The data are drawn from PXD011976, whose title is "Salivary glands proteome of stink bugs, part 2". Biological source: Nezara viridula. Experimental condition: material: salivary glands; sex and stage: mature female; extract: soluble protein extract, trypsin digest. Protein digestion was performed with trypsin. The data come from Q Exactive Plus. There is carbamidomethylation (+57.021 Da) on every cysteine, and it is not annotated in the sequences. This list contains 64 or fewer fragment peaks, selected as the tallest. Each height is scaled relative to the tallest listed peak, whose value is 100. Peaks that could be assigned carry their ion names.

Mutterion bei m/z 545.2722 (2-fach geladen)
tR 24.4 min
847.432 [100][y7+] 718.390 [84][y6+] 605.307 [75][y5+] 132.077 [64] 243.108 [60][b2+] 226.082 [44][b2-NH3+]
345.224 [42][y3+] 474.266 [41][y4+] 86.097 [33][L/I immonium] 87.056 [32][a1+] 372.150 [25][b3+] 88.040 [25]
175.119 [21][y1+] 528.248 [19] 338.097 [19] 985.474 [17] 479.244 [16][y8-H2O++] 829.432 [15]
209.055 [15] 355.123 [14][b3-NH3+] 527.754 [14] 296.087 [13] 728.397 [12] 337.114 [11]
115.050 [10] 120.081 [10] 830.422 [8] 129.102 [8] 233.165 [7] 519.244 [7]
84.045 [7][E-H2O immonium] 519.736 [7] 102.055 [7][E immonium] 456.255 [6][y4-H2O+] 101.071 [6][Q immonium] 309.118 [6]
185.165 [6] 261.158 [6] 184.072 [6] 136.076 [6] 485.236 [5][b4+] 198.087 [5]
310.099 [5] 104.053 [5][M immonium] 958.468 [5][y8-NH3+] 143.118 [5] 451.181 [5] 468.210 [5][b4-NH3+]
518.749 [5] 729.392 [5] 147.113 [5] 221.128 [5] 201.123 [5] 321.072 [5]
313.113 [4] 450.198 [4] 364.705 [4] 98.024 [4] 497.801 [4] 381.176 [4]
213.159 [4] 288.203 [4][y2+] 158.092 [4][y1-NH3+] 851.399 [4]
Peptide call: NQELMEGIR
Conf.: firm
Modifications: none
Monoisotopic mass: 1088.5284 Da
Explained intensity: 62%
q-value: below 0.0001
Neutral mass: 1088.530 Da
Stretches of unproven order: N1-Q2